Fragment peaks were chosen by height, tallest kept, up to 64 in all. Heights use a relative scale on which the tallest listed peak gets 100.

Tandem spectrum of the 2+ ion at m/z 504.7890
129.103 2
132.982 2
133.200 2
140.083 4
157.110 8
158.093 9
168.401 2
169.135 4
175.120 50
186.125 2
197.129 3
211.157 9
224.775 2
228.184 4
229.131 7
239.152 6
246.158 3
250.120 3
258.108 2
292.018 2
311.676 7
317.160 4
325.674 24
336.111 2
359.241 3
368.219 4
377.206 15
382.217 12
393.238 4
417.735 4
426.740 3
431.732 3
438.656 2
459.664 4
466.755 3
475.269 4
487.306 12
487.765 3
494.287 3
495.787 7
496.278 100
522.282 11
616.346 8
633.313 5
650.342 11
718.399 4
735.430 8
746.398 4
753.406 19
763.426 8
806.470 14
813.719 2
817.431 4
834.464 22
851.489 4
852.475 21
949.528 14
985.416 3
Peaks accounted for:
157.11 → y1-18
158.09 → y1-17
175.12 → y1
228.18 → a2
229.13 → y2-17
239.15 → b2-17
246.16 → y2
258.11 → internal EQ
317.16 → b5-17^2+
325.67 → b5^2+
359.24 → y3
377.21 → y6^2+
382.22 → b6^2+
393.24 → b3
417.74 → b7^2+
426.74 → y7^2+
487.31 → y4
494.29 → a4
495.79 → precursor-18^2+
496.28 → precursor-17^2+
522.28 → b4
616.35 → y5
633.31 → b5-17
650.34 → b5
735.43 → a6
746.40 → b6-17
753.41 → y6
763.43 → b6
806.47 → a7
817.43 → b7-17
834.46 → b7
852.48 → y7
Candidates, best first:
  RVHEQLAR (99%)
Modifications: none; Elemental formula: C42H73N17O12; Precursor mass error: +1.0 ppm; Explained intensity: 81%; Protein match: (E3-independent) E2 ubiquitin-conjugating enzyme (LOC113508721, A0A7E5X590); Location: 827-834; Species: Trichoplusia ni; Measured neutral mass: 1007.563 Da; Stretches of unproven order: none

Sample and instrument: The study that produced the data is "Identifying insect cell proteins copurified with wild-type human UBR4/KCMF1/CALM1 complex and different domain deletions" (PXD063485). Organism: Trichoplusia ni. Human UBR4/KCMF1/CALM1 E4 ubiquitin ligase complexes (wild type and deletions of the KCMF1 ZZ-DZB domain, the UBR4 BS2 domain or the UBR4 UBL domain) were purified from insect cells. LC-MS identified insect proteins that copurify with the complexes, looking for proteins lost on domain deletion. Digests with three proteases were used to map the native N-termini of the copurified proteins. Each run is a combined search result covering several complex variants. The sample: strain: High Five cells; material: purified recombinant human UBR4/KCMF1/CALM1 complex with copurified insect proteins; extract: HisTrap affinity and size-exclusion purification. The proteins were cleaved with trypsin. Instrument: Orbitrap Exploris 480; fragmentation: HCD.